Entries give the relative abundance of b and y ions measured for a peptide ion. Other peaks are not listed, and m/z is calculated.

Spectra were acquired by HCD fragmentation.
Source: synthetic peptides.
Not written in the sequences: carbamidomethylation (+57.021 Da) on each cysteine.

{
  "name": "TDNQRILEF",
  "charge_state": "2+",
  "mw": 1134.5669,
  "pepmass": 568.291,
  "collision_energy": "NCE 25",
  "peaks": [[166.086, 5181, "y1"], [217.082, 2695, "b2"], [295.129, 2469, "y2"], [308.146, 331, "b5++"], [331.125, 366, "b3"], [364.688, 1422, "b6++"], [408.213, 827, "y3"], [421.230, 1810, "b7++"], [459.183, 249, "b4"], [460.253, 435, "y7++"], [485.751, 4827, "b8++"], [517.767, 89, "y8++"], [521.297, 282, "y4"], [615.284, 1770, "b5"], [677.398, 1251, "y5"], [728.369, 4321, "b6"], [805.457, 1027, "y6"], [841.453, 10000, "b7"], [919.500, 3472, "y7"], [970.495, 6182, "b8"], [1034.526, 598, "y8"]]
}

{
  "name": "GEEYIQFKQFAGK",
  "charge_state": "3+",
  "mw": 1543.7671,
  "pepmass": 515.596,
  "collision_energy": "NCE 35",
  "peaks": [[147.113, 10000, "y1"], [187.071, 7329, "b2"], [204.134, 4077, "y2"], [275.171, 2014, "y3"], [316.114, 1093, "b3"], [422.240, 1760, "y4"], [477.264, 2239, "y8++"], [498.245, 809, "b8++"], [533.806, 4346, "y9++"], [550.298, 2607, "y5"], [615.338, 2522, "y10++"], [678.393, 2416, "y6"], [679.859, 2573, "y11++"], [825.462, 3271, "y7"], [953.520, 2322, "y8"]]
}

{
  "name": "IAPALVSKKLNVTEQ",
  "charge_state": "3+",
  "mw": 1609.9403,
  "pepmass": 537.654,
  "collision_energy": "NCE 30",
  "peaks": [[147.076, 3135, "y1"], [185.128, 3474, "b2"], [276.119, 537, "y2"], [282.181, 2118, "b3"], [353.218, 240, "b4"], [377.167, 599, "y3"], [466.302, 84, "b5"], [523.796, 87, "y9++"], [568.364, 145, "b11++"], [573.330, 220, "y10++"], [590.278, 164, "y5"], [629.872, 894, "y11++"], [665.390, 677, "y12++"], [703.362, 79, "y6"], [713.917, 10000, "y13++"], [749.435, 2051, "y14++"], [831.457, 281, "y7"], [908.593, 50, "b9"], [959.552, 163, "y8"], [1046.584, 687, "y9"], [1145.652, 403, "y10"], [1258.737, 101, "y11"], [1329.774, 65, "y12"]]
}